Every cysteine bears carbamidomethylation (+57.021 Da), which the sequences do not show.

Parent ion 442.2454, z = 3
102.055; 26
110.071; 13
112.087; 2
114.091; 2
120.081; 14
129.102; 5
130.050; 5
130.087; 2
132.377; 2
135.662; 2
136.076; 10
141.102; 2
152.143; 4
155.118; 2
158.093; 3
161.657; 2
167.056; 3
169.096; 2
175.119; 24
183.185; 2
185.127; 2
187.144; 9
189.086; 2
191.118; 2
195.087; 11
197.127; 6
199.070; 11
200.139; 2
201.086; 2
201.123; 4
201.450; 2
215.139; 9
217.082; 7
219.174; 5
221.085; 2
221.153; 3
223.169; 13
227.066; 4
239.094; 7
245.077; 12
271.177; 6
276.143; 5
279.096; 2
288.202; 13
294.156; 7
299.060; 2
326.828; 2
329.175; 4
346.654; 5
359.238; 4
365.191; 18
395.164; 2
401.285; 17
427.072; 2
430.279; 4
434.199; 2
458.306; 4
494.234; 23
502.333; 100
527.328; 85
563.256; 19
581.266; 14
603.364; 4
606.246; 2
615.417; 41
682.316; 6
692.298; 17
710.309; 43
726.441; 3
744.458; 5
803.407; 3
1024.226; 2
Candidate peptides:
1. HGVAESEITIIR 99%
Mods: none | Formula: C57H97N17O19 | Mass error: -0.2 ppm | Explained intensity: 66% | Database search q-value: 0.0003 | Source protein: 6,7-dimethyl-8-ribityllumazine synthase (ribH, Q9HWX5) | Location: 43-54 | Taxon: Pseudomonas aeruginosa | Observed mass: 1323.714 Da
Peak assignments:
- y1+, 175.119
- y2+, 288.202
- y3+, 401.285
- y4+, 502.333
- y5+, 615.417
- y6+, 744.458
- b2+, 195.087
- b3+, 294.156
- b4+, 365.191
- b5+, 494.234
- b6+, 581.266
- b7+, 710.309
- y1-NH3+, 158.093
- y2-NH3+, 271.177
- y6-H2O+, 726.441
- b3-H2O+, 276.143
- b6-H2O+, 563.256
- b7-H2O+, 692.298
- b7-H2O++, 346.654
- a7+, 682.316
- internal IT-CO, 187.144
- internal ES-CO, 189.086
- internal IT-H2O, 197.127
- internal ES-H2O, 199.070
- internal AE, 201.086
- internal IT, 215.139
- internal ES, 217.082
- imm E, 102.055
- imm H, 110.071
- imm R-NH3, 112.087

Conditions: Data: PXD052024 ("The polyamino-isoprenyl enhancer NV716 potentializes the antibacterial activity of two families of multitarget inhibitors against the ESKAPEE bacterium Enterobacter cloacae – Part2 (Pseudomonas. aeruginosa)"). The sample was taken from Pseudomonas aeruginosa BWHPSA046. Conditions of this sample: strain: PAO1; material: total cell lysate; extract: streptavidin enrichment of desthiobiotin-clicked proteins. Proteins were digested with trypsin. What were the spectra measured on? Q Exactive Plus. Processing: isotope clusters collapsed and converted to charge 1; other peaks left as measured.